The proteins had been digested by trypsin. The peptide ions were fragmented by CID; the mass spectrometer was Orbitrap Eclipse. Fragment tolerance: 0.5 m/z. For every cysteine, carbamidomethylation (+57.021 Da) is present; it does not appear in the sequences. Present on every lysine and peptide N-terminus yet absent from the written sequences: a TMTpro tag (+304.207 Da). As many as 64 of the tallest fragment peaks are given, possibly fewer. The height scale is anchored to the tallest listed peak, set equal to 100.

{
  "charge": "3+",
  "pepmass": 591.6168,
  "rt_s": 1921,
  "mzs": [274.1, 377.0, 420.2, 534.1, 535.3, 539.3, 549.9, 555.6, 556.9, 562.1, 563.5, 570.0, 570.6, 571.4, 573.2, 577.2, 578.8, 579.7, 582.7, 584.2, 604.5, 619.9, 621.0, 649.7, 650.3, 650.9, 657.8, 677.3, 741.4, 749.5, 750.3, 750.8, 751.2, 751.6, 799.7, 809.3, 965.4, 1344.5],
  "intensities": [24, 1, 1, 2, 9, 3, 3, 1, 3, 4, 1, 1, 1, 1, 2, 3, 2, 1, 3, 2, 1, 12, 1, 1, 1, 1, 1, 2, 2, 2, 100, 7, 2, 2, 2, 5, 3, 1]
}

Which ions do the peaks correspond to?
274.1 (y2); 535.3 (b2); 549.9 (b6++); 562.1 (y9++); 619.9 (y10++); 677.3 (y11++); 741.4 (b10-H2O++); 750.3 (b10++)

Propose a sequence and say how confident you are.
DDDRYEQASDVR
Probability: 99%
Next best: none in contention

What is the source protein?
TATA-box binding protein associated factor 4 (Taf4, E9QAP7), residues 887 to 898.

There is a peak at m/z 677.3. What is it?
m/z 677.3 is assigned as y11++, that is, the last 11 residues (DDRYEQASDVR), charge 2+.

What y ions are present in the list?
y2, y9, y10 and y11.